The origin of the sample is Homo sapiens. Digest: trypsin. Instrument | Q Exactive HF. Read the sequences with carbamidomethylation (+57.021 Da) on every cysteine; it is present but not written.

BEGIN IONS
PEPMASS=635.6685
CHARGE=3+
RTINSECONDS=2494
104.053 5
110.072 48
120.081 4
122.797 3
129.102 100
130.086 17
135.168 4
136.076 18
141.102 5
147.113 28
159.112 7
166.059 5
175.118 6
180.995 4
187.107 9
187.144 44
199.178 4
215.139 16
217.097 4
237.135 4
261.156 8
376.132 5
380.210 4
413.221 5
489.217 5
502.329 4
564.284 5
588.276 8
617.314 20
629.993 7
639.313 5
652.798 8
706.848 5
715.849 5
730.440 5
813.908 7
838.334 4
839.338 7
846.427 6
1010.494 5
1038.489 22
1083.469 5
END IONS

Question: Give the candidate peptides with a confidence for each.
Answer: TLEDRFFEHEVKLNK
Est. probability: 99%
Alternatives: none

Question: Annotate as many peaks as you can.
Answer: 110.072 (imm(H)), 120.081 (imm(F)), 129.102 (y1-H2O), 130.086 (y1-NH3), 147.113 (y1), 187.144 (a2), 215.139 (b2), 261.156 (y2), 502.329 (y4), 588.276 (b9++), 629.993 (parent-NH3+++), 652.798 (b10++), 730.440 (y6), 1010.494 (a8), 1038.489 (b8)

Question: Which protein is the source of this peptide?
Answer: V-type proton ATPase subunit d 1 (ATP6V0D1, P61421), residues 289 to 303.

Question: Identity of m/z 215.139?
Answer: That's b2 at m/z 215.139, in other words the first 2 residues (TL), charge 1+.

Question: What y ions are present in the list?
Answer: y1, y2, y4 and y6.

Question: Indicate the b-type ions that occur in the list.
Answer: b2, b8, b9 and b10.